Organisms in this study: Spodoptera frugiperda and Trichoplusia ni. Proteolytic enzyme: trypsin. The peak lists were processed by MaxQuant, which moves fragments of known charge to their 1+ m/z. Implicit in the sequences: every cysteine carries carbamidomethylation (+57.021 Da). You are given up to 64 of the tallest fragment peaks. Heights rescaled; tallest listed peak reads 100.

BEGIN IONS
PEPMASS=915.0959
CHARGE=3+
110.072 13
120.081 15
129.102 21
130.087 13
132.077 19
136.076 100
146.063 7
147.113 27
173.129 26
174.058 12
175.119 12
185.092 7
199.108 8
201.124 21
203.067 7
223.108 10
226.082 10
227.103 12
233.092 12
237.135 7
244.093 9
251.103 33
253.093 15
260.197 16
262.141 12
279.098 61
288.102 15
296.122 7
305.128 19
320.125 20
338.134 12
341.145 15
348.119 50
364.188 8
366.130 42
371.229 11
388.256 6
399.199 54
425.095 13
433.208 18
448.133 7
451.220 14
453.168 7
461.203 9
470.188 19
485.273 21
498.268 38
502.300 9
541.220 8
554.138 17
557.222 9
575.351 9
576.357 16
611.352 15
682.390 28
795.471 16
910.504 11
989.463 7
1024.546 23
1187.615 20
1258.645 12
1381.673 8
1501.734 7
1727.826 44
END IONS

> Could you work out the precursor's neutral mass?
Computed: 2742.266 Da. Method: (m/z − 1.00728) × 3.

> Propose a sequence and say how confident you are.
1. YDSISSYLSPENEAYNDIAIVHDK: 0.99

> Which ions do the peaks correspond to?
147.113 [y1 +K], 262.141 [y2 +D], 399.199 [y3 +H], 498.268 [y4 +V], 611.352 [y5 +I], 682.390 [y6 +A], 795.471 [y7 +I], 910.504 [y8 +D], 1024.546 [y9 +N], 1187.615 [y10 +Y], 1258.645 [y11 +A], 1501.734 [y13 +NE], 1727.826 [y15 +PE], 279.098 [b2 +YD], 366.130 [b3 +S], 129.102 [y1-H2O], 130.087 [y1-NH3], 348.119 [b3-H2O], 461.203 [b4-H2O], 251.103 [a2], 338.134 [a3], 173.129 [internal-SI-CO], 185.092 [internal-SP], 199.108 [internal-PE-CO], 201.124 [internal-SI], 203.067 [internal-DS], 226.082 [internal-EN-H2O], 227.103 [internal-PE], 237.135 [internal-VH], 244.093 [internal-EN], 253.093 [internal-HD], 341.145 [internal-PEN], 364.188 [internal-SYL], 451.220 [internal-ISSY], 470.188 [internal-PENE], 110.072 [H immonium], 136.076 [Y immonium]

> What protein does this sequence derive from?
Glutamate--cysteine ligase (LOC118262750, A0A9R0CV58, Spodoptera frugiperda), residues 360 to 383; the same sequence is also encoded elsewhere (other genes: 1).

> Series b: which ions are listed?
b2 and b3.